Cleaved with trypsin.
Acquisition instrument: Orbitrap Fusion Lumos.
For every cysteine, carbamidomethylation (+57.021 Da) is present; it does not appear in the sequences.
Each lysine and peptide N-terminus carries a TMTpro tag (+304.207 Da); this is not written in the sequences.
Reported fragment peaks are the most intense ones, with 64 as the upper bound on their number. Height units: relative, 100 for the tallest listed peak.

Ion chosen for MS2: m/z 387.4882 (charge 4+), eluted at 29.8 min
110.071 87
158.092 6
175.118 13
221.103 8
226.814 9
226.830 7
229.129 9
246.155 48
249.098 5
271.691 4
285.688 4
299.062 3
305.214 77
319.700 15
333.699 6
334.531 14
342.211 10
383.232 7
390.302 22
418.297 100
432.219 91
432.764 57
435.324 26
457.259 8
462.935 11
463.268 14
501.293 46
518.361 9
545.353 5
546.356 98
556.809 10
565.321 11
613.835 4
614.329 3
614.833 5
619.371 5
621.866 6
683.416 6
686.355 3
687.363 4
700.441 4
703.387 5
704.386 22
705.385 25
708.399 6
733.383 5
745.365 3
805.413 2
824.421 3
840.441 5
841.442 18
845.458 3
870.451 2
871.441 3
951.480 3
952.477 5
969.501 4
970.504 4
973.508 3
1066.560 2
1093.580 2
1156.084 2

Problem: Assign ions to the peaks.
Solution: 175.12 -> y1 | 246.16 -> y2 | 432.22 -> y4 | 432.76 -> y5^2 | 501.29 -> y6^2 | 334.53 -> y6^3 | 565.32 -> y7^2 | 418.30 -> b1 | 546.36 -> b2 | 683.42 -> b3 | 342.21 -> b3^2 | 158.09 -> y1-NH3 | 229.13 -> y2-NH3 | 556.81 -> y7-NH3^2 | 333.70 -> b3-NH3^2 | 390.30 -> a1 | 518.36 -> a2 | 383.23 -> precursor-NH3^4 | 619.37 -> internal KGE | 110.07 -> immonium H | 305.21 -> intact tag

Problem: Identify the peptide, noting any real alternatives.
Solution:
- LQHKGEAR (99%)